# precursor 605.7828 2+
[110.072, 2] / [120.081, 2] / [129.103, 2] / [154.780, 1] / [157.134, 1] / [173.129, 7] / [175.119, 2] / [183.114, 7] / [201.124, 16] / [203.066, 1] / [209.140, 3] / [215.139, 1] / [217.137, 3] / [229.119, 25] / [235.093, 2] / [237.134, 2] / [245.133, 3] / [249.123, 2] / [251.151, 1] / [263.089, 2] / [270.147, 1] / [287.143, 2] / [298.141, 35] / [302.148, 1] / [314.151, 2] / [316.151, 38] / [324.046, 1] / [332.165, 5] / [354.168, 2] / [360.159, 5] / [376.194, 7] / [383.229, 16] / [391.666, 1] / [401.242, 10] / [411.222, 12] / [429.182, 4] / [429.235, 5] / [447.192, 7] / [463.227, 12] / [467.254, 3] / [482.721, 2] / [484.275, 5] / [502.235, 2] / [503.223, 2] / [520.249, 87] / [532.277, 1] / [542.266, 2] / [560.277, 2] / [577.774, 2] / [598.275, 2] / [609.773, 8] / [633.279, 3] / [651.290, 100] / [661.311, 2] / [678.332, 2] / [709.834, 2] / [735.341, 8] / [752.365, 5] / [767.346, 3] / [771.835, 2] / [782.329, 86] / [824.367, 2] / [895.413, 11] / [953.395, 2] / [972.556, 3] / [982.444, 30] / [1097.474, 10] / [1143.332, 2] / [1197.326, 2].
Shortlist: {"LDSLMMGSGSGR": "99%"}
Chemical formula: C47H83N15O18S2
Theoretical neutral mass: 1209.5482 Da
Precursor mass error: +2.4 ppm
Share of listed intensity explained: 82%
Protein: TLD domain-containing protein 2 (TLDC2, A0PJX2)
Protein positions: 162-173
Precursor neutral mass: 1209.551 Da
Order not shown by the fragments: G9-G11
Fragment matches:
y1+: 175.119
a2+: 201.124
int DS: 203.066
int LM-CO: 217.137
b2+: 229.119
int MM-CO: 235.093
int LM: 245.133
int MM: 263.089
b3-H2O+: 298.141
y3-NH3+: 302.148
b3+: 316.151
int SLM: 332.165
y4+: 376.194
y8++: 391.666
a4+: 401.242
b4-H2O+: 411.222
b4+: 429.235
int DSLM: 447.192
y5+: 463.227
y10-H2O++: 482.721
y6-H2O+: 502.235
y6-NH3+: 503.223
y6+: 520.249
a5+: 532.277
b5-H2O+: 542.266
b5+: 560.277
y7-H2O+: 633.279
y7+: 651.290
y8+: 782.329
y9+: 895.413
y10+: 982.444
y11+: 1097.474

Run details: The sample derives from Homo sapiens. Peptide fragmentation: HCD.